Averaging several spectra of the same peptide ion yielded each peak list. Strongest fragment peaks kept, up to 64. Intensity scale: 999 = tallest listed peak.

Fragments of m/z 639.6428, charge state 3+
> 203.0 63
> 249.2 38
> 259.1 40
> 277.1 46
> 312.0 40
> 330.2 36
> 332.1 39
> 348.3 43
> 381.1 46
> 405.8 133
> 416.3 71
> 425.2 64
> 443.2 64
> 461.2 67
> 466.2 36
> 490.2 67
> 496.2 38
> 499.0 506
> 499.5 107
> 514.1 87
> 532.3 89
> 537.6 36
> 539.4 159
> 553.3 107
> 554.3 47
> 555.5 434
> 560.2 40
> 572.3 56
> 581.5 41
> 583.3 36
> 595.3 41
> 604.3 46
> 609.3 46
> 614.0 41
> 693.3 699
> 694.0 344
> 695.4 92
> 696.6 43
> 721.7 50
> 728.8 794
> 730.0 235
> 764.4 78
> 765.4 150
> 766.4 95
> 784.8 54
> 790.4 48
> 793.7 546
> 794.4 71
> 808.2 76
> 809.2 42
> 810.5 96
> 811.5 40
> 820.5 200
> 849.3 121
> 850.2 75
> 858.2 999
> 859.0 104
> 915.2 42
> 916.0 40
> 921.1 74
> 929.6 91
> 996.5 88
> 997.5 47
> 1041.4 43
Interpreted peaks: 203.0 = b2+; 332.1 = b3+; 405.8 = y8++; 416.3 = y4+; 443.2 = b4-H2O+; 461.2 = b4+; 499.0 = y9++; 514.1 = b5-H2O+; 532.3 = b5+; 553.3 = y5+; 555.5 = y10++; 693.3 = y12++; 695.4 = y7+; 696.6 = y7+ isotope; 728.8 = y13++; 790.4 = b7-H2O+; 793.7 = y14++; 810.5 = y8+; 811.5 = y8+ isotope; 858.2 = y15++; 996.5 = y9+; 997.5 = y9+ isotope
Best hit: SDEEALYLWDAAHAIGR
Match probability: 0.99
Mods: none
Formula: C85H125N23O28
Intensity explained: 62%
Bonds covered: 10 of 16
Source protein: Hexokinase-2 (hxk2, P50521)
Species: Schizosaccharomyces pombe
Order taken from the database: S1-D2, L6-Y7, A14-R17

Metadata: The biological material was derived from Schizosaccharomyces pombe. The fragments were produced by CID. Fragment m/z values are accurate only to about 0.5.